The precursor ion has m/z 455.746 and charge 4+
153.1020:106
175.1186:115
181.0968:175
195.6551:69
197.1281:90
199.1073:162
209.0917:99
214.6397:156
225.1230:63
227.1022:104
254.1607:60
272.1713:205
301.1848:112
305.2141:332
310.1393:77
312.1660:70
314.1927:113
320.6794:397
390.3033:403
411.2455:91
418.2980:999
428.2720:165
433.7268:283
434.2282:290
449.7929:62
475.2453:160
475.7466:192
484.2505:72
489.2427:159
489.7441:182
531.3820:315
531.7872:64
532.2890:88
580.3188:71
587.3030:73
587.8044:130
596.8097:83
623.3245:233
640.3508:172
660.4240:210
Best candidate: [TMTpro]-ILELT[Phospho]PEPDRPR (confidence 0.99)
PTMs: a TMTpro tag on the N-terminus and phosphorylation on T5
Monoisotopic mass: 1818.9566 Da
Matched intensity: 75%
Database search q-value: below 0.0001
Source protein: Cyclin-dependent kinase 13 (CDK13, Q14004)
Protein positions: 1242-1253
Species: Homo sapiens
Measured neutral mass: 1818.955 Da
Matched peaks: 418.30 -> b1 | 390.30 -> a1 | 320.68 -> y5(2+) | 305.21 -> cleaved tag | 531.38 -> b2 | 434.23 -> y7(2+) 13C | 433.73 -> y7(2+) | 623.32 -> y5-NH3 | 660.42 -> b3 | 272.17 -> y2 | 475.75 -> y8-H3PO4(2+) 13C | 640.35 -> y5 | 428.27 -> y3 | 199.11 -> internal PE-CO | 475.25 -> y8-H3PO4(2+) | 214.64 -> y3(2+) | 175.12 -> y1 | 227.10 -> internal PE | 209.09 -> internal PE-H2O | 411.25 -> y3-NH3 | 312.17 -> y5-NH3(2+) | 531.79 -> y9-H3PO4(2+) | 254.16 -> y2-H2O

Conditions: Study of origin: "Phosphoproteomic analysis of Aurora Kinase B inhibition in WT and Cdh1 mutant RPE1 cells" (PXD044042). Sample origin: Homo sapiens. Sample details: strain: RPE1; material: cells; tmt mix: wild type and Cdh1 mutant, barasertib and untreated. The protease used was trypsin. Fragment spectra were generated by HCD and measured on Orbitrap Eclipse.